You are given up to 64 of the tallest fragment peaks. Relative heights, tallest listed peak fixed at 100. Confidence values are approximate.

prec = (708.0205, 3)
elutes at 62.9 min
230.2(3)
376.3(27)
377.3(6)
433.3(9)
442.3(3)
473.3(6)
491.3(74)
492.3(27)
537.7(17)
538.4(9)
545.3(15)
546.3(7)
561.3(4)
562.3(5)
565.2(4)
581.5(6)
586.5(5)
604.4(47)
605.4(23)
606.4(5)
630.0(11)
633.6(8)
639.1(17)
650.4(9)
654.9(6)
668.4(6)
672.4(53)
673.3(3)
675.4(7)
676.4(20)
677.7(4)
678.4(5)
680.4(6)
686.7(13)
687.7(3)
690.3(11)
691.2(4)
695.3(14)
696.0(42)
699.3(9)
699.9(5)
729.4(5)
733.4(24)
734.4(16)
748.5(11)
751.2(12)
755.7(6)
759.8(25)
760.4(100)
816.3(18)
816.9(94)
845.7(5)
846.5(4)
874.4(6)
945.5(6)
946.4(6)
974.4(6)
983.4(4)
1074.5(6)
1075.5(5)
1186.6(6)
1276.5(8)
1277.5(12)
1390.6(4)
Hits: {"(tmt)-ADEPSSEESDLEIDK(tmt)": "99%"}
Monoisotopic mass: 2121.0367 Da
Error: +1.4 ppm
Share of listed intensity explained: 41%
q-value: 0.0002
Order not shown by the fragments: A1-E3, P4-S5, S6-E7, S9-D10
Peaks accounted for: y1 = 376.3; y1 iso1 = 377.3; y2 = 491.3; y2 iso1 = 492.3; b8 2+ = 537.7; b3 = 545.3; b3 iso1 = 546.3; y3-H2O = 586.5; y3 = 604.4; y3 iso1 = 605.4; b10-H2O 2+ = 630.0; b10 2+ = 639.1; b11 2+ = 695.3; b5 = 729.4; y4 = 733.4; b12 2+ = 759.8; b13 2+ or b6 = 816.3; b7 = 945.5; b8 = 1074.5; b8 iso1 = 1075.5; b10 = 1276.5

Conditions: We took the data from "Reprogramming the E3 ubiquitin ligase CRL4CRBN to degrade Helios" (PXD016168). The biological source of the sample is Homo sapiens. Digested with trypsin. Instrument: Orbitrap Fusion Lumos, CID. Fragment masses are of low resolution, good to about 0.5 m/z.